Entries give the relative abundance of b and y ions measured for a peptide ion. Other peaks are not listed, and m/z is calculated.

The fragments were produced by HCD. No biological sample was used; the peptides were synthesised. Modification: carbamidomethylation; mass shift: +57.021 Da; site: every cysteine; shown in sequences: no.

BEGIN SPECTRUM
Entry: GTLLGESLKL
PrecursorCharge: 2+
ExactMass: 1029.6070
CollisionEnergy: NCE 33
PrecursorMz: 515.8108
m/z | relative abundance | assignment
---: | ---: | ---:
132.102 | 5 | y1
159.076 | 12 | b2
260.197 | 37 | y2
272.160 | 16 | b3
373.281 | 6 | y3
380.234 | 2 | y7^2+
385.245 | 3 | b4
436.776 | 2 | y8^2+
460.313 | 12 | y4
589.356 | 6 | y5
646.377 | 100 | y6
759.461 | 60 | y7
872.545 | 19 | y8
END SPECTRUM

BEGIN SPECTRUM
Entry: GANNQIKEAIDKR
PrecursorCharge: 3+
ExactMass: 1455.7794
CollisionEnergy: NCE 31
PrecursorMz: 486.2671
m/z | relative abundance | assignment
---: | ---: | ---:
129.066 | 32 | b2
152.111 | 2 | y2^2+
175.119 | 18 | y1
243.109 | 39 | b3
266.166 | 7 | y4^2+
301.685 | 14 | y5^2+
303.214 | 100 | y2
366.206 | 7 | y6^2+
418.241 | 34 | y3
430.253 | 5 | y7^2+
486.795 | 6 | y8^2+
531.325 | 19 | y4
602.362 | 33 | y5
607.846 | 38 | y10^2+
641.841 | 2 | b12^2+
664.868 | 63 | y11^2+
731.405 | 42 | y6
END SPECTRUM

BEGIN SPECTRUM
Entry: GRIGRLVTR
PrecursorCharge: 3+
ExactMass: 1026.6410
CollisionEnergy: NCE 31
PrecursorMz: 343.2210
m/z | relative abundance | assignment
---: | ---: | ---:
175.119 | 65 | y1
214.130 | 15 | b2
270.672 | 35 | b5^2+
276.167 | 55 | y2
327.214 | 15 | b3
351.224 | 55 | y6^2+
375.235 | 50 | y3
376.748 | 10 | b7^2+
384.235 | 10 | b4
407.767 | 100 | y7^2+
427.272 | 10 | b8^2+
488.319 | 35 | y4
END SPECTRUM

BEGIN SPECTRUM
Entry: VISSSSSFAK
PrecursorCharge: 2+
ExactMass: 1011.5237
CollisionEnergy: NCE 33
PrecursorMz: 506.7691
m/z | relative abundance | assignment
---: | ---: | ---:
147.113 | 6 | y1
213.160 | 20 | b2
218.150 | 8 | y2
300.192 | 2 | b3
365.218 | 12 | y3
452.250 | 8 | y4
539.282 | 7 | y5
626.314 | 11 | y6
713.346 | 13 | y7
800.378 | 100 | y8
913.463 | 8 | y9
END SPECTRUM

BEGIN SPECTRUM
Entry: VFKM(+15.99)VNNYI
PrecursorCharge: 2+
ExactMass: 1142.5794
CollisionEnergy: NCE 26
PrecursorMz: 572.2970
m/z | relative abundance | assignment
---: | ---: | ---:
132.102 | 36 | y1
247.144 | 40 | b2
295.165 | 64 | y2
425.218 | 45 | b7^2+
506.750 | 36 | b8^2+
522.274 | 12 | b4
621.343 | 17 | b5
735.386 | 23 | b6
849.429 | 100 | b7
897.450 | 69 | y7
1012.492 | 31 | b8
1044.518 | 28 | y8
END SPECTRUM

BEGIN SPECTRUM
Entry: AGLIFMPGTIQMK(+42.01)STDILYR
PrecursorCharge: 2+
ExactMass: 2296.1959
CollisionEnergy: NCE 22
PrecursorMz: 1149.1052
m/z | relative abundance | assignment
---: | ---: | ---:
175.119 | 3 | y1
242.150 | 4 | b3
338.182 | 3 | y2
355.234 | 8 | b4
451.266 | 4 | y3
502.302 | 19 | b5
564.350 | 2 | y4
633.343 | 66 | b6
780.425 | 4 | y6
832.937 | 53 | y14^2+
867.457 | 10 | y7
888.465 | 4 | b9
898.458 | 23 | y15^2+
971.992 | 20 | y16^2+
1001.549 | 7 | b10
1028.534 | 8 | y17^2+
1037.563 | 4 | y8
1129.607 | 2 | b11
1168.603 | 7 | y9
1296.662 | 14 | y10
1430.753 | 3 | b13
1567.815 | 7 | y13
1664.868 | 100 | y14
1795.908 | 10 | y15
1942.977 | 3 | y16
END SPECTRUM